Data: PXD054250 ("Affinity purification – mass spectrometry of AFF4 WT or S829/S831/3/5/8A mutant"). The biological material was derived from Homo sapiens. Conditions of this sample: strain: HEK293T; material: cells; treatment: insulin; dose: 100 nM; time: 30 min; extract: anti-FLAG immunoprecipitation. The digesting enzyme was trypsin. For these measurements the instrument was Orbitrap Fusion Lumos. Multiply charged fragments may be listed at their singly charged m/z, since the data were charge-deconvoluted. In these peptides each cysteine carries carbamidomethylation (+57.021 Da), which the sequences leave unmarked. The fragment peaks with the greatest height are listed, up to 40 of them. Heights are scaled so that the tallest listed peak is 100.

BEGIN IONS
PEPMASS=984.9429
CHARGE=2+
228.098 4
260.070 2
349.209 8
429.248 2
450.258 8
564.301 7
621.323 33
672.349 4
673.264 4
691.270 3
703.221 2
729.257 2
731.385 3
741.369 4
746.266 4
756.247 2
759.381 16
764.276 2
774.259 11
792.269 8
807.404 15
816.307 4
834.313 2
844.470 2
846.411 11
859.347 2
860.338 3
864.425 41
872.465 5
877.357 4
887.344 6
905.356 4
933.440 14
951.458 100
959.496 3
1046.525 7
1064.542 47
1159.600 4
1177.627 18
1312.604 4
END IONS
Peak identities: 905.356: b9-H2O | 959.496: y9 | 1046.525: y10
Likeliest peptide: GTDPCSSAFSNTAWGVSPK
Certainty: weak, 60%
Alternatives: none
Measured neutral mass: 1967.871 Da